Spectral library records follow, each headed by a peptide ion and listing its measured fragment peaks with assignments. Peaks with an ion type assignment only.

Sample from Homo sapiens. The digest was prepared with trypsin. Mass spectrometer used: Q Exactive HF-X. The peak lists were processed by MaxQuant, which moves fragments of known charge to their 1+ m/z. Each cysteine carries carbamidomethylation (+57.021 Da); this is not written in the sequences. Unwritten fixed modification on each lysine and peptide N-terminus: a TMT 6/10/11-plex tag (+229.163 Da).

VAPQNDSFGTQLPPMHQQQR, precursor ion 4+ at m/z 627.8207
101.071 8 immonium Q
110.071 31 immonium H
120.081 24 immonium F
141.066 4 GT-H2O internal
158.092 3 y1-NH3
159.076 2 GT internal
175.119 15 y1
226.118 4 PQ internal
230.078 5 ND internal
230.114 3 TQ internal
230.170 37 cleaved tag
242.150 2 QL internal
269.125 9 GTQ-H2O internal
287.134 5 GTQ internal
301.243 5 a1
329.239 24 b1
348.681 2 y5^2
372.281 4 a2
400.276 61 b2
455.188 2 PQND internal
559.297 5 y4
597.391 3 a4
625.387 15 b4
696.353 6 y5
739.428 2 b5
923.476 3 b7-H2O
924.448 30 y7
941.485 2 b7
1004.472 7 y8-NH3
1021.500 100 y8
1134.578 4 y9
Est. probability: 99%

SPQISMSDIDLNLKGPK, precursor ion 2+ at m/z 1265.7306
198.124 3 PQ-CO internal
226.119 20 PQ internal
230.170 100 cleaved tag
289.207 23 a1
317.202 66 b1
339.203 7 PQI internal
376.276 9 y1
386.260 2 a2
426.234 5 PQIS internal
473.329 30 y2
514.319 11 a3
530.351 53 y3
542.314 41 b3
585.392 2 NLK internal
627.403 22 a4
655.398 28 b4
698.477 4 LNLK internal
714.435 3 a5
724.420 3 b5-H2O
742.430 20 b5
845.476 3 a6
855.461 3 b6-H2O
873.471 10 b6
887.609 30 y4
932.507 2 a7
960.504 5 b7
1000.693 16 y5
1075.530 28 b8
1097.707 2 y6-NH3
1114.737 15 y6
1188.614 4 b9
1227.820 43 y7
1285.624 2 b10-H2O
1303.640 24 b10
1342.846 16 y8
1416.722 4 b11
1455.931 25 y9
1530.766 9 b12
1570.957 6 y10
1643.850 6 b13
1657.990 11 y11
1789.032 7 y12
1858.045 3 y13-H2O
1876.062 19 y13
1972.112 7 y14-NH3
1989.147 8 y14
2001.111 21 b14
2117.204 2 y15
2155.179 2 b16
2196.239 8 y16-H2O
Est. probability: 99%

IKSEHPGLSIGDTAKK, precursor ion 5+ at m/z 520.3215
102.055 1 immonium E
110.071 16 immonium H
155.081 16 PG internal
173.128 6 LS-CO internal
201.123 2 LS internal
230.170 13 cleaved tag
258.145 2 GLS internal
268.165 4 PGL internal
343.254 1 b1
355.197 4 PGLS internal
376.275 10 y1
502.310 17 y5-NH3^2
700.511 2 b2
733.533 3 y2
787.543 3 b3
804.570 6 y3
888.591 15 y4-NH3
905.618 27 y4
916.586 53 b4
1020.645 8 y5
1025.650 55 a5
1035.635 3 b5-H2O
1053.645 100 b5
1059.651 1 y6-H2O
1077.666 62 y6
1119.655 2 y15-NH3^2
1150.698 4 b6
1190.751 19 y7
1207.719 32 b7
1259.772 2 y8-H2O
1277.782 36 y8
1379.841 2 a9
1389.824 10 b9-H2O
1390.871 8 y9
1407.836 6 b9
1447.888 15 y10
1544.939 4 y11
1848.025 1 b14-NH3
Est. probability: 99%

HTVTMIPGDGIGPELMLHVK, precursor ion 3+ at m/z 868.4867
102.055 3 immonium E
104.053 5 immonium M
110.071 43 immonium H
155.082 13 PG internal
199.108 9 PE-CO internal
209.140 5 HV-CO internal
227.103 17 PE internal
230.170 82 cleaved tag
237.135 4 HV internal
251.150 5 LH internal
270.109 12 PGD internal
284.124 18 GPE internal
327.130 36 PGDG internal
339.234 5 a1
340.187 13 PEL internal
363.247 4 y4^2
367.229 20 b1
376.276 100 y1
382.191 4 MLH internal
440.214 6 PGDGI internal
468.277 17 b2
471.226 3 PELM internal
475.345 69 y2
549.335 7 b3-H2O
567.345 19 b3
612.404 86 y3
650.383 36 b4-H2O
668.394 48 b4
721.371 4 PELMLH internal
725.488 34 y4
771.440 10 a5
781.423 22 b5-H2O
799.434 80 b5
856.535 32 y5
884.522 12 a6
912.518 92 b6
969.611 17 y6
1181.619 8 b9
1195.708 21 y8
1238.640 17 b10
1252.729 38 y9
1351.719 7 b11
1408.739 4 b12
1422.828 8 y11
1691.936 6 y14
1787.001 6 y15-H2O
Est. probability: 99%

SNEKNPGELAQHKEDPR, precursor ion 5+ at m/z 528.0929
101.071 3 immonium Q
102.055 6 immonium E
110.071 17 immonium H
155.081 2 PG internal
158.093 2 y1-NH3
175.119 17 y1
230.170 25 cleaved tag
254.161 3 y2-H2O
255.145 5 y2-NH3
272.172 100 y2
284.124 6 PGE internal
317.202 1 b1
431.246 5 b2
487.308 1 EK internal
560.290 3 b3
602.335 8 KED internal
739.394 19 HKED internal
889.551 3 a4
917.546 22 b4
1003.594 10 a5
1010.564 1 y6
1014.564 4 b5-NH3
1031.590 53 b5
1185.665 13 b7
1209.657 3 y8
1286.713 10 a8
1297.681 5 b8-NH3
1314.707 39 b8
1322.742 2 y9
1427.791 10 b9
1481.802 7 b10-NH3
1498.829 6 b10
1626.890 4 b11
2348.246 6 b15-NH3
2365.277 9 b15
Est. probability: 99%